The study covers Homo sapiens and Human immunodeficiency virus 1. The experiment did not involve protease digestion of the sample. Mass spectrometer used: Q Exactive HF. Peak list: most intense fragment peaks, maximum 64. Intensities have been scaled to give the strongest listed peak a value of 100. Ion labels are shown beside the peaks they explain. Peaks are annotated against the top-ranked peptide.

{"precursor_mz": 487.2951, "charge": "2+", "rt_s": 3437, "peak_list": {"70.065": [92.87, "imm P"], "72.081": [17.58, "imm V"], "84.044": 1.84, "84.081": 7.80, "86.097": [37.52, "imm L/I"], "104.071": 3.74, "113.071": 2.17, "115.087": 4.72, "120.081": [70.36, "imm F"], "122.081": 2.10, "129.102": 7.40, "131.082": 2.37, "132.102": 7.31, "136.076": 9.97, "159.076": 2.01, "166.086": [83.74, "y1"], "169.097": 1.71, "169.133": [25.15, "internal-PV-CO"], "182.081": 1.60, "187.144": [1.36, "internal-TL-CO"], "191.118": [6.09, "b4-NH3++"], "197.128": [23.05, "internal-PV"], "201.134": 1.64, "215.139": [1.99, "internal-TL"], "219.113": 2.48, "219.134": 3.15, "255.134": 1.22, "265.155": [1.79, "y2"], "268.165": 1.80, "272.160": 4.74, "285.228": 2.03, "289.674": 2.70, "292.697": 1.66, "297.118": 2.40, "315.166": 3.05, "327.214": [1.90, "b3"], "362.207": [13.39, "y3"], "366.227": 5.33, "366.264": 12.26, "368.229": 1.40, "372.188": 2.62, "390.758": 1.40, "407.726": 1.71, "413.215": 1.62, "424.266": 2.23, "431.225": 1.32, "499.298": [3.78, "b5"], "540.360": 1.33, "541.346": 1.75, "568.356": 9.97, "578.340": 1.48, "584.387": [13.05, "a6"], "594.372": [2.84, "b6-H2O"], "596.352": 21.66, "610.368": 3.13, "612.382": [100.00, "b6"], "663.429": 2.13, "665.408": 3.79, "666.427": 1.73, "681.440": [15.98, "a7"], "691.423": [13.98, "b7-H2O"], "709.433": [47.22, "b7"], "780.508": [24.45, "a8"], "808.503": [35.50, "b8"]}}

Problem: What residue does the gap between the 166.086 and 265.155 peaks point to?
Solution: Here the gap is 99.069, a match for valine (V) with its residue mass of 99.068.

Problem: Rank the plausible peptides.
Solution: AVRATLPVF - 99%

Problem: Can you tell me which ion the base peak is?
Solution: That's b6 at m/z 612.382, in other words the first 6 residues (AVRATL), charge 1+.

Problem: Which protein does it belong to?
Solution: Branched-chain-amino-acid aminotransferase, cytosolic (BCAT1, P54687, Homo sapiens), residues 124 to 132.

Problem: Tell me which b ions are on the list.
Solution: b3, b5, b6, b7 and b8.

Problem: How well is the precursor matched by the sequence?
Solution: Against the calculated m/z of 487.2951, the error is 0.0 ppm.